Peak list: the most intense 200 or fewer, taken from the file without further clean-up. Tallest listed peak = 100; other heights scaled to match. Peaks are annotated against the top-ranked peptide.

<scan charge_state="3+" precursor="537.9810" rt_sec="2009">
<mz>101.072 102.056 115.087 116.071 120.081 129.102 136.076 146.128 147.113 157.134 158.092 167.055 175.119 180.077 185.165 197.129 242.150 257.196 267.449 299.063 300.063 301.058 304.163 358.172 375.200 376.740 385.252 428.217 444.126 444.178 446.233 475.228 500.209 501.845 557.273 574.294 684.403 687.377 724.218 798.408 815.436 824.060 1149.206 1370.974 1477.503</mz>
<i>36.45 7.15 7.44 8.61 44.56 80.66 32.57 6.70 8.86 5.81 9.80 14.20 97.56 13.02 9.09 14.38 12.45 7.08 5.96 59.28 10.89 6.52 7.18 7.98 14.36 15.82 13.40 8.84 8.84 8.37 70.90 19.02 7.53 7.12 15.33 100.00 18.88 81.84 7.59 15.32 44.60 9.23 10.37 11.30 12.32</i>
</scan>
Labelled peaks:
| m/z | ion |
|---|---|
| 175.12 | y1 +R |
| 304.16 | y2 +E |
| 375.20 | y3 +A |
| 446.23 | y4 +A |
| 574.29 | y5 +Q |
| 687.38 | y6 +L |
| 815.44 | y7 +Q |
| 257.20 | b2 +KK |
| 129.10 | b2^2+ |
| 684.40 | b6 |
| 158.09 | y1-17 |
| 358.17 | y3-17 |
| 557.27 | y5-17 |
| 798.41 | y7-17 |
| 242.15 | int LQ |
| 428.22 | int IENA |
| 101.07 | immonium Q |
| 102.06 | immonium E |
Candidates:
- KKIENALQLQAAER - 0.99
Mods: none | Calculated mass: 1610.9104 Da | Precursor mass error: +6.7 ppm | Explained intensity: 63% | Precursor neutral mass: 1610.921 Da | Order not shown by the fragments: I3-A6

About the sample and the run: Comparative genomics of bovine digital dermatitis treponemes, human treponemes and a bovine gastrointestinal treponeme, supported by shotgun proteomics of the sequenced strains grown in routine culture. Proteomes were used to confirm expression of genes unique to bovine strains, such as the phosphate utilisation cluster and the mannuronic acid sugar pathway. Sample conditions: material: cell pellet. Enzymatic digestion was performed using trypsin. Which instrument? Q Exactive.